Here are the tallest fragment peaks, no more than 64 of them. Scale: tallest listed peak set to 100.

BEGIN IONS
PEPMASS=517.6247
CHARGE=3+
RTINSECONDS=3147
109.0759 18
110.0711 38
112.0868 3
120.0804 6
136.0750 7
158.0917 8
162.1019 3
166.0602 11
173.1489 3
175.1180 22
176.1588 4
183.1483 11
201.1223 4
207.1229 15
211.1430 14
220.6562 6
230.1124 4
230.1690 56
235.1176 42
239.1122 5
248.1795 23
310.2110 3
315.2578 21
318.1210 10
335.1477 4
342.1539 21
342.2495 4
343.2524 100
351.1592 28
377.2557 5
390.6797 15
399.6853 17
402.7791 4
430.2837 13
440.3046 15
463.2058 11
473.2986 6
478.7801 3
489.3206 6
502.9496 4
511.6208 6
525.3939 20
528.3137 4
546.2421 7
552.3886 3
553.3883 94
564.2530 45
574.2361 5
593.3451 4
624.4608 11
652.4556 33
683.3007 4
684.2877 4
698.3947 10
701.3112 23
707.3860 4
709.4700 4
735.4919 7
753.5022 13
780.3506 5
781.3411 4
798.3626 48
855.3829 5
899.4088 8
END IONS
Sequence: (+229.16)-LPLVTPHTQC(+57.02)R
Confidence: 0.99
Error: -5.1 ppm
Explained intensity: 83%
Backbone bonds with an ion: 10 of 10
Species: Mus musculus
Stretches of unproven order: none
Peak identities: 175.1180 [y1], 335.1477 [y2], 463.2058 [y3], 564.2530 [y4], 701.3112 [y5], 351.1592 [y5^2+], 798.3626 [y6], 399.6853 [y6^2+], 899.4088 [y7], 343.2524 [b1], 440.3046 [b2], 553.3883 [b3], 652.4556 [b4], 753.5022 [b5], 158.0917 [y1-NH3], 318.1210 [y2-NH3], 546.2421 [y4-H2O], 683.3007 [y5-H2O], 684.2877 [y5-NH3], 342.1539 [y5-H2O^2+], 780.3506 [y6-H2O], 781.3411 [y6-NH3], 390.6797 [y6-H2O^2+], 735.4919 [b5-H2O], 315.2578 [a1], 525.3939 [a3], 624.4608 [a4], 511.6208 [parent-H2O^3+], 183.1483 [internal PL-CO], 201.1223 [internal VT], 207.1229 [internal PH-CO], 211.1430 [internal PL], 230.1124 [internal TQ], 235.1176 [internal PH], 239.1122 [internal HT], 310.2110 [internal PLV], 110.0711 [imm H], 112.0868 [imm R-NH3], 230.1690 [whole tag]

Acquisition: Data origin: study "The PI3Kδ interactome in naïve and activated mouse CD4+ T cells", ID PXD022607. Organism: Mus musculus. Experimental condition: material: CD4+ T cell blasts; extract: streptavidin affinity purification; mixed: p110δ-AviTag vs control pull-down, unstimulated vs TCR-stimulated. Digestion protease: trypsin. MS/MS on Q Exactive Plus, fragmentation by HCD.